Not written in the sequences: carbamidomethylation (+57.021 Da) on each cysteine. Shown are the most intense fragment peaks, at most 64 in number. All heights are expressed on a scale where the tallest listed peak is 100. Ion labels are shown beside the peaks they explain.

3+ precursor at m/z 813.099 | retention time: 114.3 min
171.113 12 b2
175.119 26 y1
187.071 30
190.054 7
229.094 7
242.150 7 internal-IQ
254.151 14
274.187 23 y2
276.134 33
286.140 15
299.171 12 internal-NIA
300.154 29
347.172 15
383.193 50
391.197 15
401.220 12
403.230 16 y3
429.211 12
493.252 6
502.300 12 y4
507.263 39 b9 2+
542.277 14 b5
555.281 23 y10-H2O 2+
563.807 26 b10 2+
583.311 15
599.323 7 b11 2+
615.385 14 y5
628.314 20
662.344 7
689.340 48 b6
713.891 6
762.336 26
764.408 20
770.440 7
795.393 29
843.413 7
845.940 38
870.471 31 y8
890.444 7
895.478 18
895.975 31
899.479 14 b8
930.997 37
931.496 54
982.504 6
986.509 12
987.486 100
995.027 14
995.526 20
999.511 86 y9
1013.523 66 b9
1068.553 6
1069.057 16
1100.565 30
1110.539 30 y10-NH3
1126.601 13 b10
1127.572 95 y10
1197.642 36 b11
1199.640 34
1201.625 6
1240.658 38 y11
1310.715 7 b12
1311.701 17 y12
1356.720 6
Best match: AVYAHFPINIAIQEN[Ammonia-loss]GTLVEVR (likely)
Measured neutral mass: 2436.275 Da

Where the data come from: Organism of origin: Nematostella vectensis. Proteolysis: trypsin. Spectra were recorded on Q Exactive using HCD fragmentation.